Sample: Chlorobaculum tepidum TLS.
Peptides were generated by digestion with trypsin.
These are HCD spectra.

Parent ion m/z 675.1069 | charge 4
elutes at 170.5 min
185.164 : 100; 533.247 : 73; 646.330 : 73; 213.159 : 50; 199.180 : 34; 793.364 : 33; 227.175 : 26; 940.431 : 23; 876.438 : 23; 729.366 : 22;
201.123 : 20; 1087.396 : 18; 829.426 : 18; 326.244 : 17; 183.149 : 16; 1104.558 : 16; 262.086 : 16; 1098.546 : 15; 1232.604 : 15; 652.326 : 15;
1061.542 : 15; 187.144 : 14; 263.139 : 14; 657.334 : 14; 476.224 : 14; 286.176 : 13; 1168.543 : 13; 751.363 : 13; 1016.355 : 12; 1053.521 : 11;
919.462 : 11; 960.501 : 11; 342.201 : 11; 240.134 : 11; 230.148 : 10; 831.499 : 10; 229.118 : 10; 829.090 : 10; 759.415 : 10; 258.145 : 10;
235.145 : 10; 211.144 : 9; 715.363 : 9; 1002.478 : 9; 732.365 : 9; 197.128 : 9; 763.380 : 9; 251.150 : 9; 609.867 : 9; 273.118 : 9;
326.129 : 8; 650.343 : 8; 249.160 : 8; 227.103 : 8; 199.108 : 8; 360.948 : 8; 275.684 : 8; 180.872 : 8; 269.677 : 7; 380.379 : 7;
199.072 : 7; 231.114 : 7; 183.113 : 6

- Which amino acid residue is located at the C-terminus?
  Arginine (R).

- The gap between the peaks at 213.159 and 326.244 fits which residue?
  They sit 113.085 apart, and that matches leucine or isoleucine (L/I) (residue mass 113.084).

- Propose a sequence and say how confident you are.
  VIILDDKEVFTKQDLFM(ox)LGWDR (confidence 99%)

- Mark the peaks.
  185.164 -> a2 | 199.180 -> int(II-CO) | 201.123 -> int(LD-CO) | 213.159 -> b2 | 227.175 -> int(II) | 229.118 -> int(LD) | 230.148 -> int(TK) | 240.134 -> int(KE-H2O) | 258.145 -> int(KE) | 273.118 -> y2-NH3 | 326.244 -> b3 | 342.201 -> int(ILD) | 476.224 -> y3 | 533.247 -> y4 | 646.330 -> y5 | 729.366 -> y6-CH4SO | 763.380 -> y12++ | 793.364 -> y6 | 829.090 -> y20+++ | 829.426 -> y20+++ iso1 | 876.438 -> y7-CH4SO | 940.431 -> y7 | 1053.521 -> y8 | 1168.543 -> y9 | 1232.604 -> y10-CH4SO

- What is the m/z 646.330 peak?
  m/z 646.330 corresponds to y5, i.e. the last 5 residues (LGWDR), charge 1+.

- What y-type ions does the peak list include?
  y3, y4, y5, y6, y7, y8, y9, y12 and y20.

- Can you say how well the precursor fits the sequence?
  Compared with the calculated m/z (675.1044), the error amounts to +3.7 ppm.